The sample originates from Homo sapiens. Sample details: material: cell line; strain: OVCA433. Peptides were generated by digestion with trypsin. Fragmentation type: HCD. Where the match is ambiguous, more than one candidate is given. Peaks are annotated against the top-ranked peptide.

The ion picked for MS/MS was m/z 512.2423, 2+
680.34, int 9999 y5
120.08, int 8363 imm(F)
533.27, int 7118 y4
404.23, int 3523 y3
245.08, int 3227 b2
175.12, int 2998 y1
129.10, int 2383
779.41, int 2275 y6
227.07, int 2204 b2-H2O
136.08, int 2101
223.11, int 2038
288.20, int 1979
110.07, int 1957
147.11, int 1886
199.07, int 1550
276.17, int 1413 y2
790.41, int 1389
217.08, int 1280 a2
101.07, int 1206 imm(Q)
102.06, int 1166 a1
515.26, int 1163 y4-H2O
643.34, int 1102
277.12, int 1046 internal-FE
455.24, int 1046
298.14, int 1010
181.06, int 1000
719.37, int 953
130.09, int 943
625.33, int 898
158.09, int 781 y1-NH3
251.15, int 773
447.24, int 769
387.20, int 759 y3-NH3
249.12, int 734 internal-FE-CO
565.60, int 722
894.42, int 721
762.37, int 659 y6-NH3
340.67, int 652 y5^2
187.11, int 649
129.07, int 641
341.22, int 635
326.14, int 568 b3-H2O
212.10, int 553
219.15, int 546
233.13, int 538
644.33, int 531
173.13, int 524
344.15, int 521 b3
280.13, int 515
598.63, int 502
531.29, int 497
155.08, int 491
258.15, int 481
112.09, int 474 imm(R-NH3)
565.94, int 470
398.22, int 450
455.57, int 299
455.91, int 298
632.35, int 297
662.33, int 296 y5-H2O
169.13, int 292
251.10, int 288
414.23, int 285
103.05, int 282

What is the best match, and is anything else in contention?
EDVFEQTR, probability 99%